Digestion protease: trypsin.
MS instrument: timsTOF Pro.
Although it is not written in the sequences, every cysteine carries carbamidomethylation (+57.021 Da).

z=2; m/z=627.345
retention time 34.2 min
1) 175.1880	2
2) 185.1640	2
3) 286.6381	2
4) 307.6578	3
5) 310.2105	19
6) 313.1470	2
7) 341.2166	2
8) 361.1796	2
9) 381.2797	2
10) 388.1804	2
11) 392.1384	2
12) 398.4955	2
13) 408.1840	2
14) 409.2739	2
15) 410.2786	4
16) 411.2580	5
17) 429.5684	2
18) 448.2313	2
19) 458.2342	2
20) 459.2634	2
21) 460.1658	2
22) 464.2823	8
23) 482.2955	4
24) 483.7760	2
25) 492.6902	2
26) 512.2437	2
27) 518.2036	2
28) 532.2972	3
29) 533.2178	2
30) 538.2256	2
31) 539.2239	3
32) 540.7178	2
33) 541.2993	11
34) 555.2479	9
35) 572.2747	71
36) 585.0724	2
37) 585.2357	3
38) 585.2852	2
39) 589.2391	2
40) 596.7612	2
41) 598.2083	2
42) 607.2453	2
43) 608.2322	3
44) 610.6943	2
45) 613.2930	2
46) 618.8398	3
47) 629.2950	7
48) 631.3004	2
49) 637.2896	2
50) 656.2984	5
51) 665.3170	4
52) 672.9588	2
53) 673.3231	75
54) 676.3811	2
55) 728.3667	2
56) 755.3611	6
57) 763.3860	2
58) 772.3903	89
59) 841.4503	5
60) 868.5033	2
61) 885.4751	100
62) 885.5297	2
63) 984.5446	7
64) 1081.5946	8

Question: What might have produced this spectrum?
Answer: ATPVLVTPGGGER (confidence 0.99)

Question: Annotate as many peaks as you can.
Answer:
y6^2 286.6381
int PVL 310.2105
int TPGG 313.1470
y3 361.1796
int TPVL 411.2580
b5-H2O 464.2823
b5 482.2955
y11-H2O^2 532.2972
y11^2 541.2993
y6-NH3 555.2479
y6 572.2747
y7-NH3 656.2984
y7 673.3231
y8-NH3 755.3611
y8 772.3903
y9 885.4751
y10 984.5446
y11 1081.5946

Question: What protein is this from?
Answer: Inhibin beta A chain-like (LOC113066050, A0A6P6MA72, Carassius auratus), residues 237 to 249 (shared; other genes: 6).

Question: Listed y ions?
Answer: y3, y6, y7, y8, y9, y10 and y11.